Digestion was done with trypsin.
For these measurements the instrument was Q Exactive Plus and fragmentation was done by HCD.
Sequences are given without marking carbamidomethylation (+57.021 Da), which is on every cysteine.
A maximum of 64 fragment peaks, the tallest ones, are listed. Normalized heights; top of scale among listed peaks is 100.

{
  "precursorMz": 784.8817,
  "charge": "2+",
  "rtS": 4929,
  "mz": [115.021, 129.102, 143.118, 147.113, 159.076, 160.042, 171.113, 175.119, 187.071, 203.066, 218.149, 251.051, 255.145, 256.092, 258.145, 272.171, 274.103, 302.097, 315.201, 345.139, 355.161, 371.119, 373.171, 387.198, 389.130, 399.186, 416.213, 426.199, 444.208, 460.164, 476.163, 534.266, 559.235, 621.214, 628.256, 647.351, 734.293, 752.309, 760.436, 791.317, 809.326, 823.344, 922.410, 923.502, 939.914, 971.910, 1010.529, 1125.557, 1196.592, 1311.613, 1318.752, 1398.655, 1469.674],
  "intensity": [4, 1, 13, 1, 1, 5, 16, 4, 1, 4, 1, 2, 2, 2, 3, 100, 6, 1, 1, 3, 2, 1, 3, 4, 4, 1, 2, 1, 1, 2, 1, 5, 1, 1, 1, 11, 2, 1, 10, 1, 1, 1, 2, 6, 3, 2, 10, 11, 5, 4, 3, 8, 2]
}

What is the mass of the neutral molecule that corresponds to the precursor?
1567.749 Da, calculated as (m/z − 1.00728) × 2.

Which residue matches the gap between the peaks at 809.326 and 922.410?
The peaks are 113.084 apart, matching leucine or isoleucine (L/I) with residue mass 113.084.

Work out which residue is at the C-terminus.
Arginine, R.

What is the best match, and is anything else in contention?
1. VASDADSYLLFDPR, firm, 99%

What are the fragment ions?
[(175.12, "y1"), (272.17, "y2"), (387.20, "y3"), (534.27, "y4"), (647.35, "y5"), (760.44, "y6"), (923.50, "y7"), (1010.53, "y8"), (1125.56, "y9"), (1196.59, "y10"), (1311.61, "y11"), (1398.66, "y12"), (171.11, "b2"), (258.15, "b3"), (373.17, "b4"), (444.21, "b5"), (559.24, "b6"), (809.33, "b8"), (922.41, "b9"), (255.15, "y2-NH3"), (355.16, "b4-H2O"), (426.20, "b5-H2O"), (628.26, "b7-H2O"), (791.32, "b8-H2O"), (143.12, "a2"), (416.21, "a5"), (159.08, "internal-AS"), (187.07, "internal-DA"), (203.07, "internal-SD"), (256.09, "internal-ASD-H2O"), (274.10, "internal-ASD"), (302.10, "internal-DAD"), (345.14, "internal-ASDA"), (389.13, "internal-SDAD")]

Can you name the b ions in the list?
b2, b3, b4, b5, b6, b8 and b9.

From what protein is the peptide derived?
SM/Sec1-family protein (AXG93_3960s1440, A0A176VIM0), residues 659 to 672 (not unique: other genes encoding it, 1).

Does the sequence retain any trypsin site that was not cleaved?
No.

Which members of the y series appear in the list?
y1, y2, y3, y4, y5, y6, y7, y8, y9, y10, y11 and y12.